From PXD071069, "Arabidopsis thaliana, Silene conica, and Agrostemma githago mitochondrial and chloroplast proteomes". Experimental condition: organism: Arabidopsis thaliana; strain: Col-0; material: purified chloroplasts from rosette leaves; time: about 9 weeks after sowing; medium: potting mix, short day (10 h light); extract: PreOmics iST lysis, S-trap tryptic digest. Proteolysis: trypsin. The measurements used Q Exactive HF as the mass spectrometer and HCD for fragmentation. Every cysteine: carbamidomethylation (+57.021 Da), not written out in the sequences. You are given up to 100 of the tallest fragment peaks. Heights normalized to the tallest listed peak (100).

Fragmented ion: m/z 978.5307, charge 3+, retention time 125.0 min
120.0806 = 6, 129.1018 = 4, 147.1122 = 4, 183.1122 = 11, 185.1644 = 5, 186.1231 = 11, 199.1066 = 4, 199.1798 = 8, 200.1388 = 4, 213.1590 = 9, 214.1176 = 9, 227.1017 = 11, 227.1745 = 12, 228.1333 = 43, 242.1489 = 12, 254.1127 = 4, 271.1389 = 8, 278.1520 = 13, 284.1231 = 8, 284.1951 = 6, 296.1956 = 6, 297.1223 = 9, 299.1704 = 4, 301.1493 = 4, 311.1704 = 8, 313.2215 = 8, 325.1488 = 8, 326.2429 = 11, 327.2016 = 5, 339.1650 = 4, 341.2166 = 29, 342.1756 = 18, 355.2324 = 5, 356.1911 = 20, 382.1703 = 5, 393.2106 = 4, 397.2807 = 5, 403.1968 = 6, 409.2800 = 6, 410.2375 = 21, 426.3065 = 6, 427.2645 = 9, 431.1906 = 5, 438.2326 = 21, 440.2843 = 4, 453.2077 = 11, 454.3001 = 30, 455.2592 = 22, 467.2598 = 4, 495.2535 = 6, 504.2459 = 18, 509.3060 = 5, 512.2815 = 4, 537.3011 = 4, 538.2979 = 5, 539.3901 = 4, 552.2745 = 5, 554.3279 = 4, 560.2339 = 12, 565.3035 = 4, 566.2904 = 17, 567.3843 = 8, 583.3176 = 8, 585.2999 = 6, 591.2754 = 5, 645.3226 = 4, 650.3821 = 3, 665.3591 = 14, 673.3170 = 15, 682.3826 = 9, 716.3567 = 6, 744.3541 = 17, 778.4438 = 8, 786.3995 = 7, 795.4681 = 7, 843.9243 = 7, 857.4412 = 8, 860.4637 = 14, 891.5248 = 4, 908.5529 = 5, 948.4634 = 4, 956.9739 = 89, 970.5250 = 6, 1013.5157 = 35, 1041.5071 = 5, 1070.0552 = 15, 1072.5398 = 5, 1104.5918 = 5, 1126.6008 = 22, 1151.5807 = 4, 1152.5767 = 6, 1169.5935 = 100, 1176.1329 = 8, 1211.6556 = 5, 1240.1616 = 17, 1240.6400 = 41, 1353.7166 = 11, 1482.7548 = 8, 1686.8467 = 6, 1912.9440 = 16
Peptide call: GALNVGAVLILPEGFELAPPDRISPEMK, probability 99%
Modifications: none; Intensity explained: 78%; Residues whose order the peaks leave open: G1-L3, P12-E13, G14-F15, P20-D21, R22-I23, P25-E26
Assignments:
147.1122: y1
278.1520: y2
504.2459: y4
591.2754: y5
860.4637: y7
1072.5398: y9
1169.5935: y10
585.2999: y10²⁺
1240.6400: y11
1353.7166: y12
1482.7548: y13
1686.8467: y15
843.9243: y15²⁺
1912.9440: y17
956.9739: y17²⁺
1013.5157: y18²⁺
1070.0552: y19²⁺
1126.6008: y20²⁺
1176.1329: y21²⁺
1211.6556: y22²⁺
1240.1616: y23²⁺
242.1489: b3
356.1911: b4
455.2592: b5
512.2815: b6
583.3176: b7
682.3826: b8
795.4681: b9
908.5529: b10
129.1018: y1-H2O
1151.5807: y10-H2O
1152.5767: y10-NH3
948.4634: y17-NH3²⁺
339.1650: b4-NH3
438.2326: b5-NH3
495.2535: b6-NH3
565.3035: b7-H2O
566.2904: b7-NH3
665.3591: b8-NH3
778.4438: b9-NH3
891.5248: b10-NH3
427.2645: a5
185.1644: internal VL-CO
186.1231: internal NV-CO
199.1066: internal PE-CO
199.1798: internal LI-CO
200.1388: internal LN-CO
213.1590: internal VL
214.1176: internal NV
227.1017: internal PE
227.1745: internal LI
228.1333: internal LN
271.1389: internal NVG
284.1231: internal PEG
284.1951: internal AVL
299.1704: internal ALN
326.2429: internal VLI
327.2016: internal LNV
341.2166: internal GAVL
342.1756: internal NVGA
397.2807: internal AVLI
431.1906: internal PEGF
560.2339: internal PEGFE
673.3170: internal PEGFEL
120.0806: imm(F)